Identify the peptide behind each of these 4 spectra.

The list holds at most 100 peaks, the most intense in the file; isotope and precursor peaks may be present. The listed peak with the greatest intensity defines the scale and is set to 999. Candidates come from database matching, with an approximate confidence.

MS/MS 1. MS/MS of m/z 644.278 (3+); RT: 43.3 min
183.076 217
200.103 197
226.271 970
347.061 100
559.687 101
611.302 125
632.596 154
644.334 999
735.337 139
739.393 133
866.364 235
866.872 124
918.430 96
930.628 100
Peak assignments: b2-17 at 183.076; b2 at 200.103; y5 at 611.302; y12^2 at 735.337; y6 at 739.393; y14^2 at 866.364; y14^2 isotope at 866.872
Proposed sequence: AQDM[Oxidation]EEDEEVKFETSK, strong, 90%
Modified residues: oxidation on M4 | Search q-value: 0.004 | From protein: RNA helicase (CHLRE_03g199647v5, A0A2K3DZM1) | Residues whose order the peaks leave open: A1-Q2, D3-M4, E5-V10, F12-K16

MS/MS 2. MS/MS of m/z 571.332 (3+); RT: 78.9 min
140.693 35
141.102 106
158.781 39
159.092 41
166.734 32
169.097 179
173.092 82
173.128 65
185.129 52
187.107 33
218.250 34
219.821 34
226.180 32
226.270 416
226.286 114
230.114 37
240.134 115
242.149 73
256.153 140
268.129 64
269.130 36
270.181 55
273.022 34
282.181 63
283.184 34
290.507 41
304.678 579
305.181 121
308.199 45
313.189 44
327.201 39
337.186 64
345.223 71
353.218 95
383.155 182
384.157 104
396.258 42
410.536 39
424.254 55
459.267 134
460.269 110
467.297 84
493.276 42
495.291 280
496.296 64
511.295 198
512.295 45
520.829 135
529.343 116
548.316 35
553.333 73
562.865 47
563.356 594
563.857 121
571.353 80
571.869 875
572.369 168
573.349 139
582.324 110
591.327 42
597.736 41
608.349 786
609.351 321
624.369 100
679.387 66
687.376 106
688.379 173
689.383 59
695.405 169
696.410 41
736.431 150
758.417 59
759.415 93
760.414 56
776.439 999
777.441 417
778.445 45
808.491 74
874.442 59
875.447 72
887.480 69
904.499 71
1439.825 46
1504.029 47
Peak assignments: internal PA-28 at 141.102; internal PA at 169.097; a2 at 173.128; internal AL at 185.129; internal PAA at 240.134; internal LQ at 242.149; y5^2 at 256.153; a3 at 270.181; internal PAL at 282.181; y6^2 at 304.678; y6^2 isotope at 305.181; internal ALQ at 313.189; internal ALAA at 327.201; internal APPA at 337.186; internal PALA at 353.218; internal PALAA at 424.254; internal PALAAA at 495.291; internal PALAAA isotope at 496.296; y5 at 511.295; y5 isotope at 512.295; b6 at 553.333; y6-17 at 591.327; y6 at 608.349; y6 isotope at 609.351; b7 at 624.369; y7 at 679.387; b8 at 695.405; b8 isotope at 696.410; y8-17 at 759.415; y8-17 isotope at 760.414; y8 at 776.439; y8 isotope at 777.441; y8 2nd isotope at 778.445; b9 at 808.491; y9 at 904.499
Proposed sequence: LSPALAAALQPAPPAAPR, strong, 90%
Modified residues: none | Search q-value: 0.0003 | From protein: Nucleolus and neural progenitor protein-like N-terminal domain-containing protein (CHLRE_11g467703v5, A0A2K3D7R7) | Residues whose order the peaks leave open: L1-A6, P14-R18

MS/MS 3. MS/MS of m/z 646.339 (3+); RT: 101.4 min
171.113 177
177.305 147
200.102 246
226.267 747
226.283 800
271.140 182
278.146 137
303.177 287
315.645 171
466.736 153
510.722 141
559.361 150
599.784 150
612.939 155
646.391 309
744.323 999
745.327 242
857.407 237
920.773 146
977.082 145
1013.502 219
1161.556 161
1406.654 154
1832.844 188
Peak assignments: b2 at 200.102; b3 at 271.140; y2 at 303.177; y5^2 at 315.645; y7 at 744.323; y7 isotope at 745.327; y8 at 857.407; y10 at 1013.502
Proposed sequence: AQALAEQVLGVLGGPDDQR, strong, 90%
Modified residues: none | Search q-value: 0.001 | From protein: Uncharacterized protein (CHLRE_17g744147v5, A0A2K3CS00) | Residues whose order the peaks leave open: A1-Q2, L4-L9, G10-V11, P15-D17, Q18-R19

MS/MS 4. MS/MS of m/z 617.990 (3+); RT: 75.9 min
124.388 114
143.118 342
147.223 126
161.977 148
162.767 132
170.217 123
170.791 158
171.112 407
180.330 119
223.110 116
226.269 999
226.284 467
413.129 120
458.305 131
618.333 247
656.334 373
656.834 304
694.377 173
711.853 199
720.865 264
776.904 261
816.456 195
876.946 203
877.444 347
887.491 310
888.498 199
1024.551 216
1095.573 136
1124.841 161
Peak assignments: a2 at 143.118; b2 at 171.112; y12^2 at 656.334; y12^2 isotope at 656.834; y13-17^2 at 711.853; y14^2 at 776.904; y7 at 816.456; y16^2 at 876.946; y16^2 isotope at 877.444; y8 at 887.491; y8 isotope at 888.498; y9 at 1024.551
Proposed sequence: VAELQSEAHALSQELAR, very strong, 99%
Modified residues: none | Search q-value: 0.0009 | From protein: Uncharacterized protein (CHLRE_09g389150v5, A0A2K3DDM6) | Residues whose order the peaks leave open: L4-Q5, S6-A8, L11-R17

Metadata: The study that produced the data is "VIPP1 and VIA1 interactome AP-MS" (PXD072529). Species in the dataset: Synechocystis sp. PCC 6803 and Chlamydomonas reinhardtii. The sample: extract: co-immunoprecipitation eluate, in-gel trypsin digest. Proteins were proteolysed with trypsin. The technique used to fragment the peptides was HCD.